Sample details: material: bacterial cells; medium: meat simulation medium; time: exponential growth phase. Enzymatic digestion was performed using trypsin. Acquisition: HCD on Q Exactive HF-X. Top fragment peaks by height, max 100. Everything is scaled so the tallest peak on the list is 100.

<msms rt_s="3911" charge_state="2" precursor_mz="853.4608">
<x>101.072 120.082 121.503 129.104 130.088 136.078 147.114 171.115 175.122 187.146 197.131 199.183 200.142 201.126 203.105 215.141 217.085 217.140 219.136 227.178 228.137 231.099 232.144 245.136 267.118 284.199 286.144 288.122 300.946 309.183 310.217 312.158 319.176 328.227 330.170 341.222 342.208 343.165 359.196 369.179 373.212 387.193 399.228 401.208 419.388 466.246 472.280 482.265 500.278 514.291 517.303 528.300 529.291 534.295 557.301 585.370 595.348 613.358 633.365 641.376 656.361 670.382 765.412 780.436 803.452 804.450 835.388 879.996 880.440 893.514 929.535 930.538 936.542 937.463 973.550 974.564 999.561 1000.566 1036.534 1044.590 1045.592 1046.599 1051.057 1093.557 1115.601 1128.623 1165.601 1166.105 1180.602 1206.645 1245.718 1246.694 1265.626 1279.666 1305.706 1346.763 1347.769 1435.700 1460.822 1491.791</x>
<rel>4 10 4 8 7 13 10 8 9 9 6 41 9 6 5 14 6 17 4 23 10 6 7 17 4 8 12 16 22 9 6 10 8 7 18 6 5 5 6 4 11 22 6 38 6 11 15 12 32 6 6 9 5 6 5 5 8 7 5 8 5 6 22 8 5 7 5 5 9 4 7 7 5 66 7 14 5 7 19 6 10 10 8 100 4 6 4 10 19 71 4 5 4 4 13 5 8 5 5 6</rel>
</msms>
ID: LTDAVLGVGDWLFSGR (confidence 0.99)
Mods: none | Backbone bonds with an ion: 13 of 15 | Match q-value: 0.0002 | Neutral mass: 1704.907 Da
Peak identities:
- y1, 175.122
- y2, 232.144
- y3, 319.176
- y4, 466.246
- y6, 765.412
- y7, 880.440
- y8, 937.463
- y9, 1036.534
- y10, 1093.557
- y11, 1206.645
- y12, 1305.706
- b2, 215.141
- b3, 330.170
- b4, 401.208
- b5, 500.278
- b6, 613.358
- b7, 670.382
- b2-H2O, 197.131
- b3-H2O, 312.158
- b5-H2O, 482.265
- b6-H2O, 595.348
- a2, 187.146
- a4, 373.212
- a5, 472.280
- a6, 585.370
- int(AV), 171.115
- int(TD), 217.085
- int(AVL), 284.199
- int(DAV), 286.144
- int(TDA), 288.122
- int(AVLG), 341.222
- int(TDAV), 387.193
- int(DAVL), 399.228
- imm F, 120.082
Probable second peptide in the scan: LLTEALGDKVQLVGDDLFVTNTAK [z=3] - y1 147.114, b2 227.178, b3 328.227, y5 534.295, y6 633.365, y7 780.436, y8 893.514, y11 1180.602, y12 1279.666